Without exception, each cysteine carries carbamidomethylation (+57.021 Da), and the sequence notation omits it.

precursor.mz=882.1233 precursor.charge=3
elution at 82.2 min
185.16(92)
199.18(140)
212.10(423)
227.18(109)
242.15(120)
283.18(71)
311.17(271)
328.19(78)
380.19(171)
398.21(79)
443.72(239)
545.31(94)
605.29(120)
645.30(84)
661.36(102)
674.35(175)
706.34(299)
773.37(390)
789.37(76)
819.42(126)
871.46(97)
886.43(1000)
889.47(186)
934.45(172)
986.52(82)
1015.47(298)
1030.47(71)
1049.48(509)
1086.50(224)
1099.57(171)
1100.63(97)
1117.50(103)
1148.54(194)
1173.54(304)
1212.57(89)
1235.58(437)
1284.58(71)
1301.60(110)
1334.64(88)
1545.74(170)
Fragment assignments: 605.29 is y_5, 706.34 is y_6, 819.42 is y_7, 934.45 is y_8, 1049.48 is y_9, 1148.54 is y_10, 1235.58 is y_11, 1334.64 is y_12, 1545.74 is y_14, 773.37 is y_14^2+, 227.18 is b_2, 661.36 is b_6, 889.47 is b_8, 986.52 is b_9, 871.46 is b_8-H2O, 199.18 is a_2, 212.10 is internal PN, 311.17 is internal PNV
Candidates, best first:
1. LLTAFDLDPLPNVSVDDITNNTEK - 90%
Modifications: none | Mass error: +7.6 ppm | Intensity explained: 51% | Bond coverage: 13 of 23 | Source protein: Uncharacterized protein (PSYICH_LOCUS10808, A0A9P0GJ84) | Taxon: Psylliodes chrysocephalus | Neutral mass: 2643.348 Da

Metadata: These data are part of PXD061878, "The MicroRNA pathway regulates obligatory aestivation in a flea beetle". Sampled organism(s): Psylliodes chrysocephalus. The sample: material: whole body, adult females (pool of 4). The sample was digested using trypsin. The spectra come from Q Exactive, and fragmentation was by HCD.